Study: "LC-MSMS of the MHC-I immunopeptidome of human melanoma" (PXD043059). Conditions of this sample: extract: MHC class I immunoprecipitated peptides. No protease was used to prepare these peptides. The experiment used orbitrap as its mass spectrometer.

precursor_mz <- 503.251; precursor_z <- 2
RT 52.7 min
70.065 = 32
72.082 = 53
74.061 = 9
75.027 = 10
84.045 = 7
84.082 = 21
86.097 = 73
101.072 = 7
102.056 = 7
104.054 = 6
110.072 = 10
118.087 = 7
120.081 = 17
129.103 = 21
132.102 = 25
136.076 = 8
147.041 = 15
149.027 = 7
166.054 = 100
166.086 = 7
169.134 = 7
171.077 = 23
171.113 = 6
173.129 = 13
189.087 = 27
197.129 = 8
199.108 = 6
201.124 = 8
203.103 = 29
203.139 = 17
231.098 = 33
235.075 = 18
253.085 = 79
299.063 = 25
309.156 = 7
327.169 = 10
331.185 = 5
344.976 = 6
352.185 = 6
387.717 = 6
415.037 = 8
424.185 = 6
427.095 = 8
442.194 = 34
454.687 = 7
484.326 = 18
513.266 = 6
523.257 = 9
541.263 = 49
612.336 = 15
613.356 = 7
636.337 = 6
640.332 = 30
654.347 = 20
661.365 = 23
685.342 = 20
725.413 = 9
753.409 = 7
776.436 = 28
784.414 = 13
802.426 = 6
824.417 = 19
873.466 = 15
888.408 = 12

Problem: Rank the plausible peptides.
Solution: VPTQDVLSM(ox) (prob. 99%)

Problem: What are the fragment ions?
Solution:
70.065 → imm P
72.082 → imm V
74.061 → imm T
84.045 → imm Q-NH3
86.097 → imm L/I
101.072 → imm Q
102.056 → y1-CH4SO
104.054 → imm M
166.054 → y1
169.134 → a2
171.113 → int PT-CO
173.129 → int LS-CO
189.087 → y2-CH4SO
197.129 → b2
199.108 → int PT
201.124 → int LS
235.075 → y2-H2O
253.085 → y2
309.156 → int PTQ-H2O
327.169 → int PTQ
442.194 → int PTQD
513.266 → a5
523.257 → b5-H2O
541.263 → b5
612.336 → a6
640.332 → b6
654.347 → int PTQDVL
753.409 → b7
888.408 → y8-H2O